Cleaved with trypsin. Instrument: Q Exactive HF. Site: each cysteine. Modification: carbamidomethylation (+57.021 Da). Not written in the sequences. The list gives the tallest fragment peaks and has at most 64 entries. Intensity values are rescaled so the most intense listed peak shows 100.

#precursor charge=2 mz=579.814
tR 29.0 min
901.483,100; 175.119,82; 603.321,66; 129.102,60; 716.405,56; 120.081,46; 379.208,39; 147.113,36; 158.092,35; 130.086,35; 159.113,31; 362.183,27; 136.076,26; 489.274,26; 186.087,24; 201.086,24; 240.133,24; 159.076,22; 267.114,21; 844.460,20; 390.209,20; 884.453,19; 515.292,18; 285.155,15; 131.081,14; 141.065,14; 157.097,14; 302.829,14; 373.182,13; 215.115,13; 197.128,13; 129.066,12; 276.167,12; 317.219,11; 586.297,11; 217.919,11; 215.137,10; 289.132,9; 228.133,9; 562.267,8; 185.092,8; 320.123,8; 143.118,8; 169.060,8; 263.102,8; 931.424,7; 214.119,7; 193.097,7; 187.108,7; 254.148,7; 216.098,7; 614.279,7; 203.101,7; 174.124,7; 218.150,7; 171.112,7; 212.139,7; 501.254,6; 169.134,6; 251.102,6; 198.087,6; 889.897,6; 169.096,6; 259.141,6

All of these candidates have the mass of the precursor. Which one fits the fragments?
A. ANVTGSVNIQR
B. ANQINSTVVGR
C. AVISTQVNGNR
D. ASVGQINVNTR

Answer: D
A count of matched b and y ions gives 4 for A, 2 for B, 2 for C and 9 for D.

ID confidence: confident
Matched peaks:
901.483	y8
175.119	y1
603.321	y5
129.102	int(VG-CO)
716.405	y6
158.092	y1-NH3
159.113	int(SV-CO)
489.274	y4
186.087	int(GQ)
240.133	b3-H2O
159.076	b2
844.460	y7
390.209	y3
884.453	y8-NH3
285.155	int(VGQ)
131.081	a2
141.065	b2-H2O
157.097	int(VG)
373.182	y3-NH3
276.167	y2
586.297	y5-NH3
228.133	int(IN)
214.119	int(NV)
187.108	int(SV)
216.098	int(NT)
198.087	int(NT-H2O)
169.096	int(SV-H2O)
259.141	y2-NH3